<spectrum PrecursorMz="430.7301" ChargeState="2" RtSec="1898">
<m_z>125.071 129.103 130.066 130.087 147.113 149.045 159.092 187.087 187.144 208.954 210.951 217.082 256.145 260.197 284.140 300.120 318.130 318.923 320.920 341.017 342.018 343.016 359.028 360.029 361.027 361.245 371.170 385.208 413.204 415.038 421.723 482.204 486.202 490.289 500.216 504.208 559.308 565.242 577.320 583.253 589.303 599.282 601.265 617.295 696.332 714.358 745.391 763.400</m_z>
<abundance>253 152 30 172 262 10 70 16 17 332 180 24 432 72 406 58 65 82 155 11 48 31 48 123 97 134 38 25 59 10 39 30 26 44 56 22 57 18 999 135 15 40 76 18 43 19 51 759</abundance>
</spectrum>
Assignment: PWSETIK (confidence 99%)
Formula: C40H61N9O12 | Calculated monoisotopic mass: 859.4440 Da | Protein match: Mediator of RNA polymerase II transcription subunit 1 (MED1, Q15648) | Position in protein: 32-38 | Residues whose order the peaks leave open: none
Interpreted peaks: 147.113 y1, 260.197 y2, 361.245 y3, 490.289 y4, 577.320 y5, 763.400 y6, 284.140 b2, 371.170 b3, 500.216 b4, 601.265 b5, 129.103 y1-H2O, 130.087 y1-NH3, 559.308 y5-H2O, 745.391 y6-H2O, 482.204 b4-H2O, 583.253 b5-H2O, 696.332 b6-H2O, 256.145 a2, 421.723 precursor-H2O 2+, 217.082 internal-SE, 300.120 internal-SET-H2O, 318.130 internal-SET, 504.208 internal-WSET, 159.092 Imm-W

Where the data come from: Sample origin: Homo sapiens. The enzyme used for digestion was trypsin. Fragmentation type: HCD.